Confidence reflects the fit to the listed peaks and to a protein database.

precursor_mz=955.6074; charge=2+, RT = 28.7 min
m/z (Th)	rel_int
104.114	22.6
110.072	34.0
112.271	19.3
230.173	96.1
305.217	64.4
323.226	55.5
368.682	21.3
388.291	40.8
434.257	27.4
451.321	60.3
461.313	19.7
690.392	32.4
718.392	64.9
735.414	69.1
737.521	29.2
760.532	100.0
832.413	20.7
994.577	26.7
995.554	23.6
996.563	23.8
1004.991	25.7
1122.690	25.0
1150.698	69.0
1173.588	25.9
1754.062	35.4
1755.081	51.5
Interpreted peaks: 451.321 y1, 760.532 y4, 434.257 b1, 718.392 b3, 1150.698 b4, 690.392 a3, 110.072 Imm-H, 305.217 tag ion
Match: [TMTpro]-EFHK[TMTpro]PLVK[TMTpro]
Conf.: highly likely, 95%
Modified residues: a TMTpro tag on the N-terminus, a TMTpro tag on K4 and a TMTpro tag on K8
Monoisotopic mass: 1909.1971 Da
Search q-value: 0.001
Order taken from the database: F2-H3, P5-V7

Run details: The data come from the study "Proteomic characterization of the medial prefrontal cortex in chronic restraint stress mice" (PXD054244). Species: Mus musculus. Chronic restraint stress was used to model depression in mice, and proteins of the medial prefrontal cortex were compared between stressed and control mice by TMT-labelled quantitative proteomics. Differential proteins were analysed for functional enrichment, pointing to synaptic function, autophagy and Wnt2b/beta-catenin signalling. Recorded for this sample: material: medial prefrontal cortex. Proteolytic enzyme: trypsin. What were the spectra measured on? Orbitrap Fusion Lumos.